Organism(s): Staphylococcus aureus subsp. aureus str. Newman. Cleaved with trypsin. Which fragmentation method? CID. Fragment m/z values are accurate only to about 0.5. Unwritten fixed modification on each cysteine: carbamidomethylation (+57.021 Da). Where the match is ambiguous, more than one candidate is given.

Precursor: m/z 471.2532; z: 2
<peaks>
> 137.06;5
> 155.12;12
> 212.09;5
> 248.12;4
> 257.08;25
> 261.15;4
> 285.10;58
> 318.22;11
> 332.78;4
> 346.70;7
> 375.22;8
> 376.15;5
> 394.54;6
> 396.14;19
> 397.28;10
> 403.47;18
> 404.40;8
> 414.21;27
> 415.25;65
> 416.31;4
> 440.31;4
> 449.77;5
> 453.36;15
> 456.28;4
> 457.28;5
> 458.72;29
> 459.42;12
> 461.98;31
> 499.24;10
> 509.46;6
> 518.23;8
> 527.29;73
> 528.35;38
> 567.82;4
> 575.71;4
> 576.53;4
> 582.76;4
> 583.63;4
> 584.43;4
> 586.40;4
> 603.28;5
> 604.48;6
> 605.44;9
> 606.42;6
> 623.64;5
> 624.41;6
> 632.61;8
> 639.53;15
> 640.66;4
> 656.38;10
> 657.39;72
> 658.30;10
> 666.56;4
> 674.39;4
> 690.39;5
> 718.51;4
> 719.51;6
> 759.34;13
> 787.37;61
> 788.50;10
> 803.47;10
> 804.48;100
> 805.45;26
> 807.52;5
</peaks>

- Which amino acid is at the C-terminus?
  The residue is lysine (K).

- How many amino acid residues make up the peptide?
  Number of residues: 7.

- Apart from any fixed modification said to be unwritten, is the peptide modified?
  Yes, the peptide bears a heavy SILAC label on K7.

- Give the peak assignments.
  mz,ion
155.12,y1
257.08,a2
285.10,b2
318.22,y2
396.14,b3-H2O
414.21,b3
415.25,y3
416.31,y3 13C
461.98,parent-H2O^2
499.24,a4
527.29,b4
528.35,y4
624.41,b5
657.39,y5
658.30,y5 13C
787.37,b6
788.50,b6 13C
804.48,y6
805.45,y6 13C

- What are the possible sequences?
  HFEIPYK[Label:13C(6)15N(2)] (confidence 0.99)

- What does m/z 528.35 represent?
  The ion observed at m/z 528.35 is y4. It represents the last 4 residues (IPYK), charge 1+.

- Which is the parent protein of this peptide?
  Probable glycine dehydrogenase (decarboxylating) subunit 2 (gcvPB, A6QH79), residues 370 to 376.

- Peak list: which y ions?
  y1, y2, y3, y4, y5 and y6.